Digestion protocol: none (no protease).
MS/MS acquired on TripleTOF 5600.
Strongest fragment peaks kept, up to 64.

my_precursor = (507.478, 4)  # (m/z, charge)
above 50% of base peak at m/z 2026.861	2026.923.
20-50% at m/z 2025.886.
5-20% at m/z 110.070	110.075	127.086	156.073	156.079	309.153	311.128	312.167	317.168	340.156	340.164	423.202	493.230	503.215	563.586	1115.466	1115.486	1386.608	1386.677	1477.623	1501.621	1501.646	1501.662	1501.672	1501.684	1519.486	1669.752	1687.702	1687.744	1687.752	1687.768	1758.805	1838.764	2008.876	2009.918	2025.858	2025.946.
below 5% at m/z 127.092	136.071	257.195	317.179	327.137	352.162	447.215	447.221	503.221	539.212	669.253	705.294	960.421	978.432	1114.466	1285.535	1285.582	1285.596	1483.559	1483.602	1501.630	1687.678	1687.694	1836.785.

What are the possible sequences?
GPNAWDTAVHDASEEYKH - 99%

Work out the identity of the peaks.
2026.923 precursor, 1115.466 y9, 156.079 y1, 1758.805 y15, 1687.744 y14, 127.086 a2, 110.070 immonium H, 1669.752 y14-H2O, 1386.608 y12, 312.167 a4, 340.164 b4, 423.202 y7-H2O^2+, 1501.662 y13, 493.230 y17^4+, 503.221 precursor-NH3^4+, 978.432 y8, 1483.602 y13-H2O, 447.221 y3, 960.421 y8-H2O, 1285.582 y11, 705.294 y5